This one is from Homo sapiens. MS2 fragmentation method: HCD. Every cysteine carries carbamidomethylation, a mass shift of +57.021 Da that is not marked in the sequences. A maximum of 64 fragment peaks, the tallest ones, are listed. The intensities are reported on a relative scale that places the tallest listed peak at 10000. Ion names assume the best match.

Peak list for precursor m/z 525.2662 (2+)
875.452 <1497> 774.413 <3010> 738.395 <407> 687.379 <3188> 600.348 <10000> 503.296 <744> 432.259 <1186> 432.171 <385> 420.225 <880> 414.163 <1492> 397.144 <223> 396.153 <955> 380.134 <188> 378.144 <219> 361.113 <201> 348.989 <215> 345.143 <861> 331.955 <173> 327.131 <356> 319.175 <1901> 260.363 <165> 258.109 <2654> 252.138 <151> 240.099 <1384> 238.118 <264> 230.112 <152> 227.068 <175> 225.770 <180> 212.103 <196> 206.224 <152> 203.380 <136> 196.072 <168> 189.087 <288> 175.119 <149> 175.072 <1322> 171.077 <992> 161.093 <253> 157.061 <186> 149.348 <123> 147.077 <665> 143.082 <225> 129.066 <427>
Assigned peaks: 175.119 -> y1, 319.175 -> y3, 432.259 -> y4, 503.296 -> y5, 600.348 -> y6, 687.379 -> y7, 774.413 -> y8, 175.072 -> b2, 157.061 -> b2-H2O, 258.109 -> b3-H2O, 345.143 -> b4-H2O, 432.171 -> b5-H2O, 147.077 -> a2, 161.093 -> int. ST-CO, 171.077 -> int. ST-H2O, 189.087 -> int. ST
Ranked matches: {"SSTSSPALGSR": "firm, 99%"}
PTMs: none
Elemental formula: C41H72N14O18
Error: +2.8 ppm
Share of listed intensity explained: 72%
Protein: ATPase PAAT (PAAT, Q9H8K7)
Protein positions: 173-183
Organism: Homo sapiens
Residues whose order the peaks leave open: G9-S10